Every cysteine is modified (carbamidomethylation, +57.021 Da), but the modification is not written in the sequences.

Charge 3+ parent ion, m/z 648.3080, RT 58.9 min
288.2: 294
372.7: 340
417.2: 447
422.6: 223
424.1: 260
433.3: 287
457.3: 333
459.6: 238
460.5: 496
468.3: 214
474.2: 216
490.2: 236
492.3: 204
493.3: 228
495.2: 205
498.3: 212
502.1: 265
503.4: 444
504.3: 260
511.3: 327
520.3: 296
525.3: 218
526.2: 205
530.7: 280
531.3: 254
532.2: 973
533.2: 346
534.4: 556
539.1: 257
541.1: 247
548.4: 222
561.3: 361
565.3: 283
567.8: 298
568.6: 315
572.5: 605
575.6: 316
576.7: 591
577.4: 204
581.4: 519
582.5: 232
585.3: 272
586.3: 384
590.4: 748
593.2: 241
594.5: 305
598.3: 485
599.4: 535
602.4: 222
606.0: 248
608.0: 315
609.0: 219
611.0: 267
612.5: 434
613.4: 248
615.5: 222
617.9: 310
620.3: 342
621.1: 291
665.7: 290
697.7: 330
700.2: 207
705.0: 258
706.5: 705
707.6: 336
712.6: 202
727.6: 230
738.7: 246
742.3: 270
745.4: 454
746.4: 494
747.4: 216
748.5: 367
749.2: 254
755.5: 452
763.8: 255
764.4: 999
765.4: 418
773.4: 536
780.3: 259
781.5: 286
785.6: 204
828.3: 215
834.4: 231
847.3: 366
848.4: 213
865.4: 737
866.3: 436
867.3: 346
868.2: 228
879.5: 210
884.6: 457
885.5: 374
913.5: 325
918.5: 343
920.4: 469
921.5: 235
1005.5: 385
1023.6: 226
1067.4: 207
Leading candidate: [Delta:H(2)C(2)]-EKQVMMFSATMTDELR 80%
Precursor neutral mass: 1941.902 Da
Peak annotations:
ion	m/z
y2	288.2
y3	417.2
y4	532.2
y6	764.4
y7	865.4
y10 2+	586.3
b4	511.3
b6	773.4
b7	920.4
b10 2+	590.4
b12 2+	706.5
b13 2+	763.8
b14 2+	828.3
b4-H2O	493.3
y4 isotope	533.2
y6 isotope	765.4
y7 isotope	866.3
b7 isotope	921.5

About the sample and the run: The sample originates from Trypanosoma cruzi Dm28c. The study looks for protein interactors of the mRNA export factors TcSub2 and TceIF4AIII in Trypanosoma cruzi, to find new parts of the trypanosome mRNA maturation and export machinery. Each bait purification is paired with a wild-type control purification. Sample conditions: strain: Dm28c; treatment: pull-down bait TcSub2. The sample was digested using trypsin. Recorded on LTQ Orbitrap XL ETD. The fragment scans are low resolution (about ±0.5 m/z).